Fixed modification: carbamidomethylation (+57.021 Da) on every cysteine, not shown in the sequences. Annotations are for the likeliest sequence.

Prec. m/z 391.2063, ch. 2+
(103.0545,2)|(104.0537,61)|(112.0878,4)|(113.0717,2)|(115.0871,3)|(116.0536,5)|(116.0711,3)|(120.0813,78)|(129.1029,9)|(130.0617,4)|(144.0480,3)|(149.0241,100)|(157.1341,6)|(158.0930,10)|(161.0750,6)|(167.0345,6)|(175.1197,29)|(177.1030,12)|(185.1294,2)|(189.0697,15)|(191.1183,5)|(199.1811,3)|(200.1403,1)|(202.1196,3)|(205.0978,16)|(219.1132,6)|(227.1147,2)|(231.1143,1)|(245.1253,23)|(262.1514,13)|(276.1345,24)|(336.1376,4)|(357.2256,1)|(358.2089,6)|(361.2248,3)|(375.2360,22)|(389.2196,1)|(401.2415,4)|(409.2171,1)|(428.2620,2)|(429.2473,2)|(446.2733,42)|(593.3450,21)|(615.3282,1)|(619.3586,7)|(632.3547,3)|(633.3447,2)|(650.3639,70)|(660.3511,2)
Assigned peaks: {"y1 +R": 175.1197, "y2 +S": 262.1514, "y3 +I": 375.2360, "y4 +A": 446.2733, "y5 +F": 593.3450, "y6 +G": 650.3639, "b2 +MG": 189.0697, "b3 +F": 336.1376, "y1-NH3": 158.0930, "y2-NH3": 245.1253, "y3-H2O": 357.2256, "y3-NH3": 358.2089, "y4-H2O": 428.2620, "y4-NH3": 429.2473, "y6-H2O": 632.3547, "a2": 161.0750, "int(AI-CO)": 157.1341, "int(GF-CO)": 177.1030, "int(AI)": 185.1294, "int(FA-CO)": 191.1183, "int(GF)": 205.0978, "int(FA)": 219.1132, "int(GFA)": 276.1345, "int(GFAI)": 389.2196, "imm. M": 104.0537, "imm. R-NH3": 112.0878, "imm. F": 120.0813}
Peptide call: MGFAISR
Posterior probability: 0.99
Other contenders: none
Modifications: none
Formula: C34H56N10O9S
Monoisotopic mass: 780.3952 Da
Share of listed intensity explained: 75%
Cleavages seen: 6 of 6
Precursor neutral mass: 780.398 Da
Stretches of unproven order: none

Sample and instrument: The sample: material: cell pellet. Digestion: trypsin. For these measurements the instrument was Q Exactive.